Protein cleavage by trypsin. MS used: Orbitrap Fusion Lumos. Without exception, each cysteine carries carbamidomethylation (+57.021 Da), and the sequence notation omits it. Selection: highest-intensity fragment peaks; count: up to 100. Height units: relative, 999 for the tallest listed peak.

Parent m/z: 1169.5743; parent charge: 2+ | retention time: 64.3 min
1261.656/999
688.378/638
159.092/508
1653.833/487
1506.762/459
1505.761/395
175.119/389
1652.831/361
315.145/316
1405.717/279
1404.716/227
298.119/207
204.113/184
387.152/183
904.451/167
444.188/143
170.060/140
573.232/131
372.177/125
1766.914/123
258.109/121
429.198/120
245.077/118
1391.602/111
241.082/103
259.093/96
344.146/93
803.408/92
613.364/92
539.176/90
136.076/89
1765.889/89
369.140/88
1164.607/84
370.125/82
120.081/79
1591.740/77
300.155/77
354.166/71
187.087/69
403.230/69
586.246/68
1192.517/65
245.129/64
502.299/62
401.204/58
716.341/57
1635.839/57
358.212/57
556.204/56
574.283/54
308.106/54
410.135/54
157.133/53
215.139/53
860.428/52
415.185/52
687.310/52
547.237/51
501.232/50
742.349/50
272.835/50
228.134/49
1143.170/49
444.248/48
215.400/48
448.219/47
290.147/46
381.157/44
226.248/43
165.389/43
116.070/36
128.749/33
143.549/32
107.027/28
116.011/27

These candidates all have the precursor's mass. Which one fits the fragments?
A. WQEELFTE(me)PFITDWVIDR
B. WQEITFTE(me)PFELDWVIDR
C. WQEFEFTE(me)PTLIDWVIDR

Choice A (WQEELFTE(me)PFITDWVIDR).

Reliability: 0.90
What each peak is: 175.12 (y1 +R); 290.15 (y2 +D); 403.23 (y3 +I); 502.30 (y4 +V); 688.38 (y5 +W); 803.41 (y6 +D); 904.45 (y7 +T); 1164.61 (y9 +FI); 1261.66 (y10 +P); 1404.72 (y11 +E(me)); 1505.76 (y12 +T); 1652.83 (y13 +F); 315.15 (b2 +WQ); 444.19 (b3 +E); 573.23 (b4 +E); 298.12 (b2-NH3); 556.20 (b4-NH3); 215.14 (int IT); 241.08 (int EE-H2O); 245.13 (int PF); 258.11 (int QE); 259.09 (int EE); 354.17 (int EEL-H2O); 358.21 (int PFI); 369.14 (int QEE-H2O); 372.18 (int EEL); 387.15 (int QEE); 574.28 (int PFITD); 120.08 (immonium F); 159.09 (immonium W); 1405.72 (y11 isotope); 1506.76 (y12 isotope); 1653.83 (y13 isotope)